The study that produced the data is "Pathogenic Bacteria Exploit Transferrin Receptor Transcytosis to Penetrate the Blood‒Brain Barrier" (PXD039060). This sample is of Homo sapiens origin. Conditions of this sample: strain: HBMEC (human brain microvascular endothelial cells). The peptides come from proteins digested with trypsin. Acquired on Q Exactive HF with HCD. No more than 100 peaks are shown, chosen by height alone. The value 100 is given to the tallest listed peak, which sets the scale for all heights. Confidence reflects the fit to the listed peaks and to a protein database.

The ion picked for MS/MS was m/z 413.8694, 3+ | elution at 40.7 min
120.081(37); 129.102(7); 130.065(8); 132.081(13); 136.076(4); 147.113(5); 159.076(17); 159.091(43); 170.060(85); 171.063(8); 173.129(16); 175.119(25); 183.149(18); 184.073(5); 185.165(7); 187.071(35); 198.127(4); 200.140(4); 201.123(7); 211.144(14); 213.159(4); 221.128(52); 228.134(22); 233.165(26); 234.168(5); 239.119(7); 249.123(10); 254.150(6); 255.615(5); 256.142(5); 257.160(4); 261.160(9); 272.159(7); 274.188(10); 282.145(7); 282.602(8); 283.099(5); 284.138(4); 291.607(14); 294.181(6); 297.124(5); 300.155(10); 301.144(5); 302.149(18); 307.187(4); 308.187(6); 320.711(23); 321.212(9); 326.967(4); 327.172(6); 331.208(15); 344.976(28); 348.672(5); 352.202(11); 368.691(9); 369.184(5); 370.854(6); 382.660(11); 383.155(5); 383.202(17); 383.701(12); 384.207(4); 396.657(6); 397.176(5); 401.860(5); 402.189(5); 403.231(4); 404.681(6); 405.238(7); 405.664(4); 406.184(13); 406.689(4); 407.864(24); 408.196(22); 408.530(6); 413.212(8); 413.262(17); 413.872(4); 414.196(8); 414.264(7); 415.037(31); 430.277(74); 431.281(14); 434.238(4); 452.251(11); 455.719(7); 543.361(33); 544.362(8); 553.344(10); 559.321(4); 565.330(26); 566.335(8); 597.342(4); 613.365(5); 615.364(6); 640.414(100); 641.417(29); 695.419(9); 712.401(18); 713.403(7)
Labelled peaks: 175.119 y(1) +R, 274.188 y(2) +V, 430.277 y(4) +GV, 559.321 y(5) +E, 406.184 y(7)++ +D(ca)V, 455.719 y(8)++ +V, 370.854 y(10)+++ +SI, 257.160 y(2)-NH3, 397.176 y(7)-H2O++, 407.864 precursor-H2O+++, 406.689 y(7)++ isotope, 408.196 precursor-H2O+++ isotope, 408.530 precursor-H2O+++ 2nd isotope, 431.281 y(4) isotope
Best candidate: ESIVDVEGVVR with a calcium ion in place of two protons (+37.947 Da) (unlocalised)
Assignment confidence: 40%